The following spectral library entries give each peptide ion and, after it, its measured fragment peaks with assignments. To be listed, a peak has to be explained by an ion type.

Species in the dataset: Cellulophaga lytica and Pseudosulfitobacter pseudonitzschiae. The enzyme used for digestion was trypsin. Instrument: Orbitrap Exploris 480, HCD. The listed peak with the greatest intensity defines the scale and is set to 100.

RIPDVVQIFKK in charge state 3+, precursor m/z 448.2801
101.071 8 Imm-Q
120.081 7 Imm-F
129.102 29 y1-18
129.114 2 a1
130.086 4 y1-17
147.113 8 y1
214.156 2 int. QI-28
228.134 5 int. VQ
242.151 4 int. QI
257.197 2 y2-18
270.192 6 b2
275.208 9 y2
276.171 13 int. FK
323.700 8 y5-17(2+)
332.213 3 y5(2+)
341.217 2 int. VQI
381.748 5 y6(2+)
422.277 16 y3
431.282 2 y7(2+)
482.272 87 b4
535.361 19 y4
553.348 3 a5
581.341 100 b5
646.393 23 y5-17
652.414 5 a6
663.419 32 y5
680.410 22 b6
762.490 12 y6
808.466 7 b7
921.545 2 b8
Estimated confidence: 0.99

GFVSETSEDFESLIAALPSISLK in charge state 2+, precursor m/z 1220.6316
177.102 7 a2
205.097 10 b2
304.167 6 b3
347.231 11 y3
460.316 7 y4
644.398 100 y6
757.487 31 y7
828.521 18 y8
899.557 40 y9
1012.641 24 y10
1125.717 8 y11
1126.722 10 y11 isotope
1212.750 13 y12
1341.805 11 y13
Estimated confidence: 0.99

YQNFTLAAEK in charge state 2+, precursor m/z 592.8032
120.081 5 Imm-F
129.102 58 y1-18
136.076 100 Imm-Y
147.113 13 y1
275.102 12 b2-17
292.130 30 b2
347.192 10 y3
406.171 5 b3
418.230 18 y4
502.266 10 y9-18(2+)
531.315 13 y5
632.362 22 y6
779.428 19 y7
876.452 6 y8-17
893.473 66 y8
1004.506 18 y9-17
Estimated confidence: 0.99

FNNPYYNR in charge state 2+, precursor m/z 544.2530
120.081 62 Imm-F
136.076 2 Imm-Y
175.119 5 y1
229.093 4 int. NN
234.123 5 a2
245.092 12 b2-17
262.119 35 b2
289.162 6 y2
356.674 19 y5(2+)
358.148 2 b3-18
359.135 6 b3-17
376.163 8 b3
435.199 2 y3-17
452.226 17 y3
615.288 17 y4
695.314 5 y5-17
712.342 100 y5
809.361 6 y6-17
826.385 42 y6
923.408 3 y7-17
940.432 10 y7
Estimated confidence: 0.99

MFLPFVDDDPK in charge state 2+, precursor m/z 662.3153
104.053 7 Imm-M
120.081 9 Imm-F
129.102 13 y1-18
147.113 8 y1
183.150 6 int. LP-28
211.145 5 int. LP
213.087 16 int. DP
217.134 6 int. PF-28
244.165 47 y2
245.129 11 int. PF
251.121 83 a2
279.116 77 b2
344.198 6 int. PFV
392.199 10 b3
459.224 6 int. PFVD
466.722 19 y8(2+)
474.218 7 y4
574.251 6 int. PFVDD
589.245 6 y5
688.312 11 y6
689.278 60 int. PFVDDD
835.389 13 y7
932.437 100 y8
1045.521 15 y9
1192.592 5 y10
Estimated confidence: 0.90